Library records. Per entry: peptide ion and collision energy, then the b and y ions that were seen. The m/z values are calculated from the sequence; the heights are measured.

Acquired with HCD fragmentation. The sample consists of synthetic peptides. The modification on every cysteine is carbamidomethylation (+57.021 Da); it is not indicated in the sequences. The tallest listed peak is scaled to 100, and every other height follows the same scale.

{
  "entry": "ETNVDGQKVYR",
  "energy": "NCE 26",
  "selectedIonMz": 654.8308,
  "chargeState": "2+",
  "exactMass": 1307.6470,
  "peakList": {"175.119": [12, "y1"], "231.098": [10, "b2"], "338.182": [20, "y2"], "345.140": [30, "b3"], "375.716": [6, "y6 2+"], "433.230": [6, "y7 2+"], "437.251": [18, "y3"], "444.209": [12, "b4"], "482.764": [10, "y8 2+"], "539.786": [64, "y9 2+"], "559.236": [14, "b5"], "565.346": [12, "y4"], "590.309": [40, "y10 2+"], "693.404": [4, "y5"], "744.316": [4, "b7"], "750.426": [64, "y6"], "865.453": [100, "y7"], "964.521": [22, "y8"], "971.479": [8, "b9"], "1078.564": [22, "y9"], "1134.543": [6, "b10"]}
}

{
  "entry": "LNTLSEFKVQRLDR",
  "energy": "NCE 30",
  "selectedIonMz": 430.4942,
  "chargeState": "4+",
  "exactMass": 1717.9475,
  "peakList": {"175.119": [11, "y1"], "228.134": [6, "b2"], "329.182": [3, "b3"], "344.198": [2, "y5 2+"], "354.545": [4, "y8 3+"], "393.733": [7, "y6 2+"], "403.230": [1, "y3"], "426.570": [11, "y10 3+"], "457.780": [8, "y7 2+"], "464.265": [6, "y11 3+"], "497.947": [7, "y12 3+"], "515.619": [2, "b13 3+"], "531.314": [20, "y8 2+"], "535.962": [7, "y13 3+"], "595.836": [13, "y9 2+"], "639.352": [100, "y10 2+"], "687.390": [4, "y5"], "695.894": [26, "y11 2+"], "746.418": [3, "y12 2+"]}
}

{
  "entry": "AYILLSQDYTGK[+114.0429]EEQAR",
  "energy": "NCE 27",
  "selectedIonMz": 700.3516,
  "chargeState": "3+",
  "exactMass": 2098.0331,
  "peakList": {"175.119": [7, "y1"], "235.108": [77, "b2"], "246.156": [7, "y2"], "348.192": [60, "b3"], "374.215": [8, "y3"], "437.723": [3, "y6 2+"], "461.276": [20, "b4"], "466.233": [5, "y7 2+"], "503.257": [14, "y4"], "516.757": [8, "y8 2+"], "574.360": [6, "b5"], "598.289": [9, "y9 2+"], "632.300": [28, "y5"], "655.802": [12, "y10 2+"], "719.831": [15, "y11 2+"], "763.348": [100, "y12 2+"], "819.890": [93, "y13 2+"], "874.438": [9, "y6"], "876.432": [82, "y14 2+"], "904.477": [3, "b8"], "931.459": [40, "y7"], "932.974": [34, "y15 2+"], "1032.507": [37, "y8"], "1195.570": [19, "y9"], "1310.597": [19, "y10"], "1438.656": [2, "y11"], "1525.688": [6, "y12"]}
}

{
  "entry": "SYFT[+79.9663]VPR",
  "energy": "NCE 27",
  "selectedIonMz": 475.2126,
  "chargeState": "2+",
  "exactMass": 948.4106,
  "peakList": {"175.119": [15, "y1"], "251.103": [100, "b2"], "272.172": [100, "y2"], "350.165": [51, "y5 2+"], "371.240": [32, "y3"], "398.171": [6, "b3"], "431.697": [24, "y6 2+"], "552.254": [12, "y4"], "699.323": [50, "y5"], "862.386": [4, "y6"]}
}

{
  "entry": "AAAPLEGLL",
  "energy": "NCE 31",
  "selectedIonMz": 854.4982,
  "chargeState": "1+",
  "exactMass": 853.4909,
  "peakList": {"132.102": [7, "y1"], "143.081": [8, "b2"], "214.119": [11, "b3"], "245.186": [7, "y2"], "311.171": [63, "b4"], "424.255": [56, "b5"], "431.250": [11, "y4"], "553.298": [21, "b6"], "610.320": [22, "b7"], "641.387": [100, "y6"], "712.424": [17, "y7"], "723.404": [15, "b8"]}
}

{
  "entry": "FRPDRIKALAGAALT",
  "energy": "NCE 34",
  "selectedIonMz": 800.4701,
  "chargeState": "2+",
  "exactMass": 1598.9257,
  "peakList": {"120.066": [3, "y1"], "233.150": [8, "y2"], "304.177": [40, "b2"], "457.272": [11, "b7 2+"], "492.791": [6, "b8 2+"], "516.257": [49, "b4"], "549.333": [12, "b9 2+"], "584.851": [14, "b10 2+"], "613.362": [21, "b11 2+"], "648.885": [63, "y13 2+"], "672.358": [4, "b5"], "684.399": [100, "b13 2+"], "726.936": [57, "y14 2+"], "740.941": [60, "b14 2+"], "785.442": [7, "b6"], "1084.684": [27, "y11"], "1296.763": [45, "y13"]}
}